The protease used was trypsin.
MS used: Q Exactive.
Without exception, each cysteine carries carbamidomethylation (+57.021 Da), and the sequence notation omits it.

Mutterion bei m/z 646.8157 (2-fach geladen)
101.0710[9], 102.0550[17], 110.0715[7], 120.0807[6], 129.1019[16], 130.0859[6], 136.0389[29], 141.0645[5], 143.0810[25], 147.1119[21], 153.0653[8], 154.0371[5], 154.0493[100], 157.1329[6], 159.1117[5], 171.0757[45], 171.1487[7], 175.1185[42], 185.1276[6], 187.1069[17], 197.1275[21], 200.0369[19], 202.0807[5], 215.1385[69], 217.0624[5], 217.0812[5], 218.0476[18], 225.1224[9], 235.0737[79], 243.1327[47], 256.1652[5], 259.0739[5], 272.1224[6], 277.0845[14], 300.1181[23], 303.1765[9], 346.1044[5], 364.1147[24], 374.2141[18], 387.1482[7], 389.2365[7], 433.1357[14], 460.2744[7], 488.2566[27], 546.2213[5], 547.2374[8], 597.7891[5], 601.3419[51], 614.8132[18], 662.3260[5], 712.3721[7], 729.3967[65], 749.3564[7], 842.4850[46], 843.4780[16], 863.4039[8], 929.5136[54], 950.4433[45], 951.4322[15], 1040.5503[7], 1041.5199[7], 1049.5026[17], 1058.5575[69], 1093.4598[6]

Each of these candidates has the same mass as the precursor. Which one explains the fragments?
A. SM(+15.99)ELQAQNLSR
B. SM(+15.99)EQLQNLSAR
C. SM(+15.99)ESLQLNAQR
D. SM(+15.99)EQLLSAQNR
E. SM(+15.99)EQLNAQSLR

SM(+15.99)ESLQLNAQR, choice C.

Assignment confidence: 0.99
Peak annotations:
imm Q 101.0710
imm E 102.0550
b2-CH4SO 171.0757
y1 175.1185
b2-H2O 217.0624
internal ES 217.0812
b2 235.0737
internal M(+15.99)E-H2O 259.0739
internal M(+15.99)E 277.0845
b3-CH4SO 300.1181
y2 303.1765
b3-H2O 346.1044
b3 364.1147
y3 374.2141
b4-CH4SO 387.1482
b4-H2O 433.1357
y4 488.2566
b5-H2O 546.2213
y5 601.3419
precursor-CH4SO++ 614.8132
y6-NH3 712.3721
y6 729.3967
y7 842.4850
y8 929.5136
y9-H2O 1040.5503
y9 1058.5575